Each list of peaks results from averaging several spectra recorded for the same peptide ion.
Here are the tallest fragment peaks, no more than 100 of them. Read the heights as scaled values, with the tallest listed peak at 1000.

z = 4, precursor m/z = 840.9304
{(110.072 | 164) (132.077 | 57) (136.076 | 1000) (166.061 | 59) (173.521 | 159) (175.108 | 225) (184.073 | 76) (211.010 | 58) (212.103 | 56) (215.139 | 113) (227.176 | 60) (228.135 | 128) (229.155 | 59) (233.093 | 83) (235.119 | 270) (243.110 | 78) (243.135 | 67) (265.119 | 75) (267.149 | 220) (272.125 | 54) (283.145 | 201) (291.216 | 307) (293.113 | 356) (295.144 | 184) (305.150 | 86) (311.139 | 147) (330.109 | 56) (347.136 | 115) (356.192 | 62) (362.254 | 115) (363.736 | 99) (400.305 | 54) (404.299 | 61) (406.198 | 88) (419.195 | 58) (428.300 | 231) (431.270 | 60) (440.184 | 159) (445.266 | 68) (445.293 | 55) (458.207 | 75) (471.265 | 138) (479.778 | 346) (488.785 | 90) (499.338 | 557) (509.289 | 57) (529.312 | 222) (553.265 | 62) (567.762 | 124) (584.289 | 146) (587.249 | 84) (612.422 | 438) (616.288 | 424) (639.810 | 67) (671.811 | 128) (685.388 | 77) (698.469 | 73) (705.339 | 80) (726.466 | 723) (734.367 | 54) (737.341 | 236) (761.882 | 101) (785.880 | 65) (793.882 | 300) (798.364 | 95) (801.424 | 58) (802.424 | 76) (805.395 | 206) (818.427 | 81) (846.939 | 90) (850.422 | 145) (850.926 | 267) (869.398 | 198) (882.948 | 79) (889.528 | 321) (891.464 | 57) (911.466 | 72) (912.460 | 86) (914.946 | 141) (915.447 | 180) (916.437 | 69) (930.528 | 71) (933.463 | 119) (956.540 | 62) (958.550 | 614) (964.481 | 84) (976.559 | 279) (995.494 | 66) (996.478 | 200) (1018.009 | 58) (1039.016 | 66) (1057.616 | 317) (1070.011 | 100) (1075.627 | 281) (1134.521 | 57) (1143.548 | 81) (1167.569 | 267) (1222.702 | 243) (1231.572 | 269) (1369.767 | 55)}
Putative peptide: (itraq4)-LGLALNYSVFFYEILNQPHQAC(cam)EM(ox)AK(itraq4) - confident
Molecular formula: C148[13C]6H234N36[15N]2O42S2
Calculated mass: 3359.6926 Da
Share of listed intensity explained: 79%
Protein: 14-3-3 protein I (14-3-3I, C0H4V6)
Marked peaks:
- 291.216: y1 +K(itraq4)
- 362.254: y2 +A
- 509.289: y3 +M(ox)
- 798.364: y5 +C(cam)E
- 869.398: y6 +A
- 1134.521: y8 +HQ
- 567.762: y8²⁺
- 1231.572: y9 +P
- 616.288: y9²⁺
- 737.341: y11²⁺ +NQ
- 793.882: y12²⁺ +L
- 850.422: y13²⁺ +I
- 914.946: y14²⁺ +E
- 996.478: y15²⁺ +Y
- 1070.011: y16²⁺ +F
- 1143.548: y17²⁺ +F
- 428.300: b3 +(itraq4)-LGL
- 499.338: b4 +A
- 612.422: b5 +L
- 726.466: b6 +N
- 889.528: b7 +Y
- 976.559: b8 +S
- 1075.627: b9 +V
- 1222.702: b10 +F
- 1369.767: b11 +F
- 445.293: y3-CH4SO
- 734.367: y5-CH4SO
- 805.395: y6-CH4SO
- 933.463: y7-CH4SO
- 1167.569: y9-CH4SO
- 584.289: y9-CH4SO²⁺
- 671.811: y10-NH3²⁺
- 705.339: y11-CH4SO²⁺
- 761.882: y12-CH4SO²⁺
- 818.427: y13-CH4SO²⁺
- 882.948: y14-CH4SO²⁺
- 964.481: y15-CH4SO²⁺
- 958.550: b8-H2O
- 1057.616: b9-H2O
- 400.305: a3
- 698.469: a6
- 215.139: internal-EI-CO
- 227.176: internal-IL
- 228.135: internal-LN
- 235.119: internal-PH
- 243.110: internal-NQ
- 243.135: internal-EI
- 265.119: internal-YE-CO
- 267.149: internal-FF-CO
- 283.145: internal-FY-CO
- 293.113: internal-YE
- 295.144: internal-FF
- 311.139: internal-FY
- 356.192: internal-LNQ
- 406.198: internal-YEI
- 440.184: internal-FYE
- 458.207: internal-FFY
- 553.265: internal-FYEI
- 587.249: internal-FFYE
- 110.072: immonium H
- 136.076: immonium Y
- 850.926: y13²⁺ M+1
- 915.447: y14²⁺ M+1

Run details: Taxonomy: Plasmodium falciparum. Fragment ions were generated by HCD.